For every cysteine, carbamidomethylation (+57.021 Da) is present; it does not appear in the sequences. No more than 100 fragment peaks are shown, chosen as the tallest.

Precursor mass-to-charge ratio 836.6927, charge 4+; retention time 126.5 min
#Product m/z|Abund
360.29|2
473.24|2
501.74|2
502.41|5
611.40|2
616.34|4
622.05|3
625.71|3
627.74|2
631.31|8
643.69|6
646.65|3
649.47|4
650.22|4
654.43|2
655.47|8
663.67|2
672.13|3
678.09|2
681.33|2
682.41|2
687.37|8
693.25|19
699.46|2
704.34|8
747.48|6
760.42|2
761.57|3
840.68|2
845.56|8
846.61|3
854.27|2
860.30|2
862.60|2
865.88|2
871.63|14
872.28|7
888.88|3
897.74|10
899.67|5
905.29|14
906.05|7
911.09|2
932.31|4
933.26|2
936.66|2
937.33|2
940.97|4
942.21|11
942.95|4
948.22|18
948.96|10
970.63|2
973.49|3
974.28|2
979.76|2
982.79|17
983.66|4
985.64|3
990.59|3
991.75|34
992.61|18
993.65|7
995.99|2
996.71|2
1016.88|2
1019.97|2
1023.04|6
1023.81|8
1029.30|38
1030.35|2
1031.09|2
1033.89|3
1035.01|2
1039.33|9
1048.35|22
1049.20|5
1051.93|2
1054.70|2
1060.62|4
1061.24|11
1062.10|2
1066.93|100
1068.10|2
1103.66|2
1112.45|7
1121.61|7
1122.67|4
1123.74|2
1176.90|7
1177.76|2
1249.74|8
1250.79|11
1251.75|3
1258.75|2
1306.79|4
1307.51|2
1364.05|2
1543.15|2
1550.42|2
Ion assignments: 502.41 y4, 631.31 y5, 654.43 b6, 747.48 b14 2+, 840.68 b16 2+, 845.56 y7, 846.61 y7 isotope, 871.63 b24 3+, 897.74 b17 2+ or y24 3+, 905.29 b25 3+, 948.22 b26 3+, 982.79 b19-H2O 2+, 991.75 b19 2+, 1029.30 b28 3+, 1039.33 b20-H2O 2+, 1048.35 b20 2+, 1066.93 b29 3+, 1121.61 y9, 1122.67 y9 isotope, 1176.90 b22 2+, 1249.74 y10, 1306.79 b24 2+
Peptide matches:
#1 RIDAVVISTQHADSVSNSTIQEFITEELIK [very high]
Modified residues: none; Elemental formula: C145H239N39O51; Error: +3.3 ppm; Share of listed intensity explained: 52%; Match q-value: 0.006; Source protein: S-adenosylmethionine synthase (metK, Q6MPK2); Position in protein: 180-209; Taxon: Bdellovibrio bacteriovorus; Stretches of unproven order: R1-V6, I7-S14, V15-S16, N17-T19, E27-L28

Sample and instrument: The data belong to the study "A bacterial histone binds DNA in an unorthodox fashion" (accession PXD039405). The sample: organism: Bdellovibrio bacteriovorus; material: cells; extract: sucrose gradient top fraction (soluble cytosolic proteins); method: LTQ Orbitrap Velos, CID, 120 min stepped gradient. Digest: trypsin. For these spectra the fragmentation method was CID. Expect fragment mass errors of up to 0.5 m/z.